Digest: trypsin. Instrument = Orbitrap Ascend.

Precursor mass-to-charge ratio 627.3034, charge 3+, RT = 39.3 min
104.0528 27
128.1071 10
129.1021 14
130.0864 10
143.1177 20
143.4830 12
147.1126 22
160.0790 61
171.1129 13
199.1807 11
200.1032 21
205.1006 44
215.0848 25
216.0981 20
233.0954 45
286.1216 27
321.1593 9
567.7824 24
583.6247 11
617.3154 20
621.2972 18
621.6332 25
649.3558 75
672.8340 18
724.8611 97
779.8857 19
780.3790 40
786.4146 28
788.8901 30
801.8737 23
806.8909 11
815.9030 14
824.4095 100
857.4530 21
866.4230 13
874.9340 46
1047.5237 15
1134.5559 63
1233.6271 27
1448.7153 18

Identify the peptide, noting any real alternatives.
MTAQSQVSW[Trp->Kynurenin]AHPEYIK, very likely

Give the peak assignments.
immonium M: 104.05
y1-H2O: 129.10
y1-NH3: 130.09
y1: 147.11
int. AQ: 200.10
a2: 205.10
b2-H2O: 215.08
int. QS: 216.10
b2: 233.10
b3-H2O: 286.12
y9²⁺: 567.78
y15³⁺: 583.62
y10²⁺: 617.32
p-H2O³⁺: 621.30
p-NH3³⁺: 621.63
y5: 649.36
y11-NH3²⁺: 672.83
y12²⁺: 724.86
y13-H2O²⁺: 779.89
y13-NH3²⁺: 780.38
y6: 786.41
y13²⁺: 788.89
y14-NH3²⁺: 815.90
y14²⁺: 824.41
y7: 857.45
y15-NH3²⁺: 866.42
y15²⁺: 874.93
y8: 1047.52
y9: 1134.56
y10: 1233.63
y12: 1448.72